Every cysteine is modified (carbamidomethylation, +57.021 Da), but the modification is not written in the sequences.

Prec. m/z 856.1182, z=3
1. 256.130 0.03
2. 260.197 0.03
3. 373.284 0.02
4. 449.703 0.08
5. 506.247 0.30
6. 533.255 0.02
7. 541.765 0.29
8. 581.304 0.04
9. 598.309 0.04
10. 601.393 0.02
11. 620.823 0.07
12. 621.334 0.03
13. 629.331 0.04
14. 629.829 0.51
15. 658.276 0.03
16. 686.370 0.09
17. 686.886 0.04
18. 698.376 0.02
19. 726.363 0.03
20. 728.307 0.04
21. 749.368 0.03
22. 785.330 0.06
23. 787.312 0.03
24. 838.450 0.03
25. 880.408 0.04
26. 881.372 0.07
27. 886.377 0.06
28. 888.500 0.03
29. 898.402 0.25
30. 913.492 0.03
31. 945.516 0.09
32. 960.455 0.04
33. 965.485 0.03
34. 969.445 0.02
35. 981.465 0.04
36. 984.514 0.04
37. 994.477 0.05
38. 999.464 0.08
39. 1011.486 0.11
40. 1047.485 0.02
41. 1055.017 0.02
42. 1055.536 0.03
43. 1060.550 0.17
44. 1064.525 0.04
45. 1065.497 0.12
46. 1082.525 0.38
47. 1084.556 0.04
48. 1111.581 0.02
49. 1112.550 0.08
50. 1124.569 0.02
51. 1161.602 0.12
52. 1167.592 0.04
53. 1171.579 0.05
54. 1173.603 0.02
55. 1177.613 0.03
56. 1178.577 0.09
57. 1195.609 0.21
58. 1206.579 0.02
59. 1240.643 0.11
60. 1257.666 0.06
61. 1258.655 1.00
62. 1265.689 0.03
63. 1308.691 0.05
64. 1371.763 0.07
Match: AGGNQNADGILAIIPTN[Deamidated]GSAEEVIIK
Chance of being right: 0.99
Mods: deamidation on N17 | Monoisotopic mass: 2565.3286 Da | Mass error: +1.6 ppm | Bonds covered: 11 of 25 | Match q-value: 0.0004 | Organism: Myxococcus xanthus | Order not fixed by the main ion series: A1-I10, N17-G18, S19-E21, E22-V23, I25-K26
Fragment matches:
260.197 y2+ +IK
373.284 y3+ +I
601.393 y5+ +EV
888.500 y8+ +SAE
1060.550 y10+ +N[Deamidated]G
1161.602 y11+ +T
581.304 y11++
1258.655 y12+ +P
629.829 y12++
686.370 y13++ +I
898.402 b10+
1011.486 b11+ +L
1082.525 b12+ +A
1195.609 b13+ +I
1308.691 b14+ +I
1240.643 y12-H2O+
620.823 y12-H2O++
881.372 b10-NH3+
1065.497 b12-NH3+
1178.577 b13-NH3+

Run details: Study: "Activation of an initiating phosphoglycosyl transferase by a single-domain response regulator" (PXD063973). The sample was obtained from Myxococcus xanthus DK 1622. The sample: strain: DK1622 background; material: cells. The digesting enzyme was trypsin. Acquired on Orbitrap Exploris 480 with HCD.